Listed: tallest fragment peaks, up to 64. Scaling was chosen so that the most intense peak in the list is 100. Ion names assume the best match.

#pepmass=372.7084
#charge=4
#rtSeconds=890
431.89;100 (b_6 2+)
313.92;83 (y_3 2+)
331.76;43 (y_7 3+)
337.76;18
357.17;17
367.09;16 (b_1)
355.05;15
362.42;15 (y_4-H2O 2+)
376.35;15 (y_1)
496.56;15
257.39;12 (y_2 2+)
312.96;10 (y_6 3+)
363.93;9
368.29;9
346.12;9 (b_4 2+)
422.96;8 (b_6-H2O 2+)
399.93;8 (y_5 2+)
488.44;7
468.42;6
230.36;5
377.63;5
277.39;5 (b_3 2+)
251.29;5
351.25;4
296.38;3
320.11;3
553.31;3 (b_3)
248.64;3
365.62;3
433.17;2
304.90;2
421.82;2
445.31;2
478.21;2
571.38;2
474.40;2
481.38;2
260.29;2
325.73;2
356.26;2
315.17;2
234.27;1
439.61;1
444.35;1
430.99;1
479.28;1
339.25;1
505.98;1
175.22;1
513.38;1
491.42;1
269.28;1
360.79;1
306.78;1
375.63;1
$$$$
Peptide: [+229.1629]-HEGHGDLHK[+229.1629] [99%]
Modified residues: a TMT 6/10/11-plex tag on the N-terminus and a TMT 6/10/11-plex tag on K9 | Chemical formula: C59[13C]8H104N18[15N]2O18 | Precursor mass error: -0.1 ppm | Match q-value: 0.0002 | Source protein: Zinc transporter SLC39A7 (Slc39a7, Q31125) | Protein positions: 28-36 | Taxon: Mus musculus | Observed mass: 1486.804 Da | Cleavage: one end was not made by the enzyme | Stretches of unproven order: G5-D6

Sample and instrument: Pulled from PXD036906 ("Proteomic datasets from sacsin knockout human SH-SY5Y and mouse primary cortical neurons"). The sample was sourced from Mus musculus. Enzyme used for proteolysis: trypsin. How were the ions fragmented? By CID. Low-resolution MS/MS; allow 0.5 m/z on fragment masses.